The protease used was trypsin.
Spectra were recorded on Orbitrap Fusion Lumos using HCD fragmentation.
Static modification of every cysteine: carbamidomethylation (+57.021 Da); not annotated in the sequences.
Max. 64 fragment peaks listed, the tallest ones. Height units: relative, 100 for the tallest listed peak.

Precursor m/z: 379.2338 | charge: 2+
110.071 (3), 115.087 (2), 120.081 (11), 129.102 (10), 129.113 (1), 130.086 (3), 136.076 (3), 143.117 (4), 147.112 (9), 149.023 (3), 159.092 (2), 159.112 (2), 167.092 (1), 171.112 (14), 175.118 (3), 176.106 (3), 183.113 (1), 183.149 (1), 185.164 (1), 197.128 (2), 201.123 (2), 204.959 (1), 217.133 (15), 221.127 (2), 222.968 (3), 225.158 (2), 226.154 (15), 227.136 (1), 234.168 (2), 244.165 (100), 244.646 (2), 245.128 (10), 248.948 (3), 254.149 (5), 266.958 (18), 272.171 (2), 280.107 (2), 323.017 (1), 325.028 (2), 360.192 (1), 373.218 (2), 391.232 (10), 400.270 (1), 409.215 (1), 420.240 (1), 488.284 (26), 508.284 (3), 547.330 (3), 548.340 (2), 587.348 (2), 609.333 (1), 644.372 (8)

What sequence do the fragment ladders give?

Precursor m/z 379.2338, charge 2+, neutral mass 756.453 Da.

Take water plus a proton (19.018) as the start and read the y series from the C-terminus:
y1 147.112: +128.094 = K
y2 244.165: +97.053 = P
y3 391.232: +147.067 = F
y4 488.284: +97.052 = P
y5 587.348: +99.064 = V
y6 644.372: +57.024 = G
From the last y ion up to MH+: 113.09 = L/I

The match is the peptide LGVPFPK. Its calculated mass is 756.453 Da. Caveat: nothing in these steps tells L from I.

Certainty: 0.99
Fragment annotation: 147.112 = y1, 244.165 = y2, 391.232 = y3, 488.284 = y4, 244.646 = y4++, 587.348 = y5, 644.372 = y6, 171.112 = b2, 129.102 = y1-H2O, 130.086 = y1-NH3, 226.154 = y2-H2O, 227.136 = y2-NH3, 143.117 = a2, 197.128 = internal VP, 217.133 = internal PF-CO, 245.128 = internal PF, 254.149 = internal GVP, 120.081 = immonium F